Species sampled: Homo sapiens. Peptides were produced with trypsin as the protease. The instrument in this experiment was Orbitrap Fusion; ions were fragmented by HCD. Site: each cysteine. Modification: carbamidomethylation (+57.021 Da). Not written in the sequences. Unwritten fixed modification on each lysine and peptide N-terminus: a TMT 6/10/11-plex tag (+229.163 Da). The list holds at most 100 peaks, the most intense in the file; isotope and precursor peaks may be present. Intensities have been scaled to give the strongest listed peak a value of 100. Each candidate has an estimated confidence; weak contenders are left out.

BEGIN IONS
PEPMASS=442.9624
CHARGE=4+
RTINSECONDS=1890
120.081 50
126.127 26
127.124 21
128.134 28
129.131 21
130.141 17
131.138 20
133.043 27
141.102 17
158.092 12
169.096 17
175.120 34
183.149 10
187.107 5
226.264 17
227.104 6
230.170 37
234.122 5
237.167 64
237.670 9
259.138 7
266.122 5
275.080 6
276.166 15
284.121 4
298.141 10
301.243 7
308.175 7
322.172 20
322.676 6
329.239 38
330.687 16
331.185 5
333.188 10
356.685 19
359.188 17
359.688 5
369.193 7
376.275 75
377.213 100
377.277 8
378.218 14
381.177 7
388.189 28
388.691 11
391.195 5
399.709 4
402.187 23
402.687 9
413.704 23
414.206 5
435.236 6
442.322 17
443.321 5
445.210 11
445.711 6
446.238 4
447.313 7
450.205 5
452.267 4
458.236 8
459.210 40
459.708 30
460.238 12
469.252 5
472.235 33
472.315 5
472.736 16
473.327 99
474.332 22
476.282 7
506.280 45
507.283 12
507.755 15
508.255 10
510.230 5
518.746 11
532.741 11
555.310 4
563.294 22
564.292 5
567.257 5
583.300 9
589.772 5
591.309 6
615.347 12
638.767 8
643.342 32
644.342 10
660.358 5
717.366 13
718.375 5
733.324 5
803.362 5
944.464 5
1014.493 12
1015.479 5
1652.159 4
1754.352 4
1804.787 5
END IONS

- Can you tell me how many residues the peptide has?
  Residues: 12.

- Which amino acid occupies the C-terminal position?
  It is arginine (R).

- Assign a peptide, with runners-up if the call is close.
  FEHCNFNDVTTR
ID confidence: 99%

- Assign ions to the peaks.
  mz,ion
175.120,y1
276.166,y2
377.213,y3
476.282,y4
591.309,y5
506.280,b2
643.342,b3
322.172,b3 2+
803.362,b4
402.187,b4 2+
459.210,b5 2+
532.741,b6 2+
589.772,b7 2+
158.092,y1-NH3
259.138,y2-NH3
450.205,b5-H2O 2+
638.767,b8-NH3 2+
615.347,a3
120.081,immonium F
133.043,immonium C(cam)
230.170,cleaved tag
126.127,tag reporter
127.124,tag reporter
128.134,tag reporter
129.131,tag reporter
130.141,tag reporter
131.138,tag reporter
322.676,b3 2+ M+1
378.218,y3 M+1
402.687,b4 2+ M+1
459.708,b5 2+ M+1
507.283,b2 M+1
644.342,b3 M+1

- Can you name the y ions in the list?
  y1, y2, y3, y4 and y5.